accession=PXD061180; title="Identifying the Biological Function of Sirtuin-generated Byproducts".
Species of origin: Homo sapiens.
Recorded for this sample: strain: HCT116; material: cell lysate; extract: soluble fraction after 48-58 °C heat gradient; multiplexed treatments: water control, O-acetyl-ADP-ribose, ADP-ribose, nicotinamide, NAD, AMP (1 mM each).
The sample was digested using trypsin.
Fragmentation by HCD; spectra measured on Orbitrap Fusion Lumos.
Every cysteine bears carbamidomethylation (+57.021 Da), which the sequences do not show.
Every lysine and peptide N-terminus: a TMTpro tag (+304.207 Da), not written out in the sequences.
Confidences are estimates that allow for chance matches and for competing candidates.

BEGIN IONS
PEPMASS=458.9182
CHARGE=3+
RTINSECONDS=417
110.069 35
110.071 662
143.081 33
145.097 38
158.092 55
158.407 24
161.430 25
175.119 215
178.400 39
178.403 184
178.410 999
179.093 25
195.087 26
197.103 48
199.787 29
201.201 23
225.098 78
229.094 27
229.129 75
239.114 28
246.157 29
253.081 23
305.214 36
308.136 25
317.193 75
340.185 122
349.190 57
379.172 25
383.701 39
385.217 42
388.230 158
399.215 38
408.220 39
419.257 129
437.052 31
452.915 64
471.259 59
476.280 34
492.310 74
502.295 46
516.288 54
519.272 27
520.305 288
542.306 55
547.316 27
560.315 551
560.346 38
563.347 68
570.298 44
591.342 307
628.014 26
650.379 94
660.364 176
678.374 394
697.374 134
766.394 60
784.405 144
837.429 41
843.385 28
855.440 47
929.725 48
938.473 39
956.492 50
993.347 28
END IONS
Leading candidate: NTASHTAAAAR (firm, 99%)
Calculated monoisotopic mass: 1373.7336 Da | Explained intensity: 69% | Backbone bonds with an ion: 9 of 10 | Protein: Solute carrier family 12 member 7 (SLC12A7, Q9Y666) | Location: 957-967 | Precursor neutral mass: 1373.733 Da | Residues the ladder does not order: T6-A7
Peak assignments: 175.119 (y1), 246.157 (y2), 317.193 (y3), 388.230 (y4), 560.315 (y6), 697.374 (y7), 349.190 (y7^2), 784.405 (y8), 855.440 (y9), 956.492 (y10), 419.257 (b1), 520.305 (b2), 591.342 (b3), 678.374 (b4), 408.220 (b5^2), 158.092 (y1-17), 229.129 (y2-17), 542.306 (y6-18), 340.185 (y7-18^2), 766.394 (y8-18), 383.701 (y8-18^2), 837.429 (y9-18), 938.473 (y10-18), 502.295 (b2-18), 660.364 (b4-18), 399.215 (b5-18^2), 492.310 (a2), 563.347 (a3), 650.379 (a4), 452.915 (prec-18^3), 143.081 (internal AA), 197.103 (internal SH-28), 225.098 (internal SH), 239.114 (internal HT), 110.071 (immonium H), 305.214 (intact tag)